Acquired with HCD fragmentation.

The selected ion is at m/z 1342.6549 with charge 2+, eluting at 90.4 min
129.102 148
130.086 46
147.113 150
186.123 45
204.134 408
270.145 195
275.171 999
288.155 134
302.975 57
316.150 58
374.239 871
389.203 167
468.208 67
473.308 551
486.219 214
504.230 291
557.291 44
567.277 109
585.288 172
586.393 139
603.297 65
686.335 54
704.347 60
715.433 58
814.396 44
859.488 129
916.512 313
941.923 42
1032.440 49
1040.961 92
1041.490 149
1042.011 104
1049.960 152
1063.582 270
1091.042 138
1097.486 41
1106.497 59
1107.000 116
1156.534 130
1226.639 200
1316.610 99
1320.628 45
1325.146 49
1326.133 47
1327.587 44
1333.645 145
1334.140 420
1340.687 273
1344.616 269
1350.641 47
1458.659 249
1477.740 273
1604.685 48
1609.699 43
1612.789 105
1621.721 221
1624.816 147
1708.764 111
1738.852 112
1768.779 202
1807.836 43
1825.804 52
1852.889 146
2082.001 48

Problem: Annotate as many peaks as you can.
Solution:
y1-H2O 129.102
y1-NH3 130.086
y1 147.113
y2-H2O 186.123
y2 204.134
b3-H2O 270.145
y3 275.171
b3 288.155
int(VTD) 316.150
y4 374.239
b4 389.203
y5 473.308
b5-H2O 486.219
b5 504.230
b6-H2O 585.288
y6 586.393
b6 603.297
b7-H2O 686.335
b7 704.347
y7 715.433
b8-H2O 814.396
y9 859.488
y10 916.512
b17 2+ 941.923
b19-H2O 2+ 1040.961
b19 2+ 1049.960
y11 1063.582
y20 2+ 1091.042
b20-H2O 2+ 1097.486
b20 2+ 1106.497
b20 2+ isotope 1107.000
y12 1226.639
b12-NH3 1327.587
parent-H2O 2+ 1333.645
parent-NH3 2+ 1334.140
y13 1340.687
b12 1344.616
b13 1458.659
y14 1477.740
b14-NH3 1604.685
b14 1621.721
y15 1624.816
y16 1738.852
b15 1768.779
b16 1825.804
y17 1852.889
y19 2082.001

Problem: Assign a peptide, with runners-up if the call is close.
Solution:
- TSVTDVTQNNFHNYFGGSEIVVAGK: 99%

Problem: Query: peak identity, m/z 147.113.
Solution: mz=147.113; ion=y1; description=the last residue (K), charge 1+